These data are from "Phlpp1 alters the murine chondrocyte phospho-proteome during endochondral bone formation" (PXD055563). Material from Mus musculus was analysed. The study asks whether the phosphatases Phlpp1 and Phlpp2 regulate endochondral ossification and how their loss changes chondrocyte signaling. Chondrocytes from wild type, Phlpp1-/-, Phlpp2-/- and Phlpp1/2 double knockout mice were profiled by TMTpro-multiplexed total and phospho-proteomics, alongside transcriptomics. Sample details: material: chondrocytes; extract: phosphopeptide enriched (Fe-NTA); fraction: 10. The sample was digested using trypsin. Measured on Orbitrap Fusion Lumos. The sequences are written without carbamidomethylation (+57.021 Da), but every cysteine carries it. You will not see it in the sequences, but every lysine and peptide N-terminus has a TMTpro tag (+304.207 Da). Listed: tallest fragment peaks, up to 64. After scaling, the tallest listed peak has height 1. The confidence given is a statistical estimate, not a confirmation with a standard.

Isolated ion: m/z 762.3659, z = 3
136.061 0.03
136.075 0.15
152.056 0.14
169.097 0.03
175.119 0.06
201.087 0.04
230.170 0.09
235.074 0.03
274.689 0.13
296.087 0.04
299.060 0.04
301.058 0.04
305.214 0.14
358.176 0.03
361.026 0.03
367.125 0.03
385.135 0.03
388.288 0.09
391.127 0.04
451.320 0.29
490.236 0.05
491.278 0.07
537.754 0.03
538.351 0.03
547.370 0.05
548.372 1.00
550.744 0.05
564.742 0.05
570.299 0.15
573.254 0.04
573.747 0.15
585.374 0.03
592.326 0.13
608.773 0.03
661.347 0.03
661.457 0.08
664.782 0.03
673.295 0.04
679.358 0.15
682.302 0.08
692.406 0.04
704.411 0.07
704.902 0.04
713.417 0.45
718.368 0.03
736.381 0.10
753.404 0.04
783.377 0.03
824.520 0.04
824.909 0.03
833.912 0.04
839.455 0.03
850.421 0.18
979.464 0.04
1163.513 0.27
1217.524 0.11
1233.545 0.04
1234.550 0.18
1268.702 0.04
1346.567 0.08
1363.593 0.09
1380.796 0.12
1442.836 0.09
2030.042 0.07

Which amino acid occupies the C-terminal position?
The residue is lysine (K).

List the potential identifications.
GETSGNES[Phospho]DAEYLPK
Probability: 99%

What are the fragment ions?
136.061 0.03 unknown
136.075 0.15 imm. Y
152.056 0.14 unknown
169.097 0.03 unknown
175.119 0.06 unknown
201.087 0.04 int(AE)
230.170 0.09 unknown
235.074 0.03 unknown
274.689 0.13 y2++
296.087 0.04 unknown
299.060 0.04 unknown
301.058 0.04 unknown
305.214 0.14 cleaved tag
358.176 0.03 unknown
361.026 0.03 unknown
367.125 0.03 unknown
385.135 0.03 unknown
388.288 0.09 unknown
391.127 0.04 unknown
451.320 0.29 y1
490.236 0.05 unknown
491.278 0.07 b2
537.754 0.03 unknown
538.351 0.03 unknown
547.370 0.05 unknown
548.372 1.00 y2
550.744 0.05 unknown
564.742 0.05 unknown
570.299 0.15 unknown
573.254 0.04 unknown
573.747 0.15 unknown
585.374 0.03 unknown
592.326 0.13 b3
608.773 0.03 unknown
661.347 0.03 b4-H2O
661.457 0.08 y3
664.782 0.03 unknown
673.295 0.04 unknown
679.358 0.15 b4
682.302 0.08 unknown
692.406 0.04 unknown
704.411 0.07 unknown
704.902 0.04 unknown
713.417 0.45 unknown
718.368 0.03 b5-H2O
736.381 0.10 b5
753.404 0.04 unknown
783.377 0.03 unknown
824.520 0.04 y4
824.909 0.03 unknown
833.912 0.04 unknown
839.455 0.03 unknown
850.421 0.18 b6
979.464 0.04 b7
1163.513 0.27 b9-H3PO4
1217.524 0.11 unknown
1233.545 0.04 unknown
1234.550 0.18 b10-H3PO4
1268.702 0.04 unknown
1346.567 0.08 unknown
1363.593 0.09 b11-H3PO4
1380.796 0.12 unknown
1442.836 0.09 unknown
2030.042 0.07 unknown